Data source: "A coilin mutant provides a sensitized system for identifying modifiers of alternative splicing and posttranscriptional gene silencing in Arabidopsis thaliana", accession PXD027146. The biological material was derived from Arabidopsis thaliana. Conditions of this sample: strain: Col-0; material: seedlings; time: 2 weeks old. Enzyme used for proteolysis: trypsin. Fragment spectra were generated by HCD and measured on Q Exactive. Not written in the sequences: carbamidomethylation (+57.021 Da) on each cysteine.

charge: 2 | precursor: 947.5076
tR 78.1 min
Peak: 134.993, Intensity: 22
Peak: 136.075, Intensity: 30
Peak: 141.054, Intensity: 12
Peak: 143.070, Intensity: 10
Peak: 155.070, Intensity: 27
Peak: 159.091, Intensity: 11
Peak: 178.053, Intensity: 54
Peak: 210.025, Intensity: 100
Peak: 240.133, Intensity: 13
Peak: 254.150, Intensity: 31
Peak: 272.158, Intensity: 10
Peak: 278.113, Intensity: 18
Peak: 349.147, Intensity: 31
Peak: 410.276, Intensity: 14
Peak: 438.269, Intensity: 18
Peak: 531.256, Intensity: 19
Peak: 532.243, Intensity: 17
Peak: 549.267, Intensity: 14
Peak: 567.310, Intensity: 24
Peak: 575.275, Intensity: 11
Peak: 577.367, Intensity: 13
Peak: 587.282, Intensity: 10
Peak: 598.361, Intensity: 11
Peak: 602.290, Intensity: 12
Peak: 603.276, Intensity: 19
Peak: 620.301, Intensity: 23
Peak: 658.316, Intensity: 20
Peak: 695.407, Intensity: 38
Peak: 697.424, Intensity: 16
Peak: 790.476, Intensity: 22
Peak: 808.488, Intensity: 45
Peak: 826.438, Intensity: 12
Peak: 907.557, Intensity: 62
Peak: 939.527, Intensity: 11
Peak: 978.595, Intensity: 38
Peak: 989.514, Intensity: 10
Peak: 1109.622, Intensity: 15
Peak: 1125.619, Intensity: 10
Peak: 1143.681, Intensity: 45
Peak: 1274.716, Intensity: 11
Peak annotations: y5 = 577.367, y11 = 1143.681, y12 +M = 1274.716, b3 +ASI = 272.158, b5 +YN = 549.267, b6 +A = 620.301, b3-H2O = 254.150, b5-H2O = 531.256, b5-NH3 = 532.243, b6-H2O = 602.290, b6-NH3 = 603.276, int. YNA = 349.147, int. PLAGV = 438.269, int. PLAGVE = 567.310, Imm-Y = 136.075
Suggested sequence: ASIYNAMPLAGVEKLVAF (prob. 90%)
Mods: none | Molecular formula: C88H140N20O24S | Monoisotopic mass: 1893.0070 Da | Precursor error: -3.4 ppm | Matched intensity: 34% | Bonds covered: 5 of 17 | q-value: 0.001 | Order not shown by the fragments: A1-I3, Y4-N5, P8-E13, K14-F18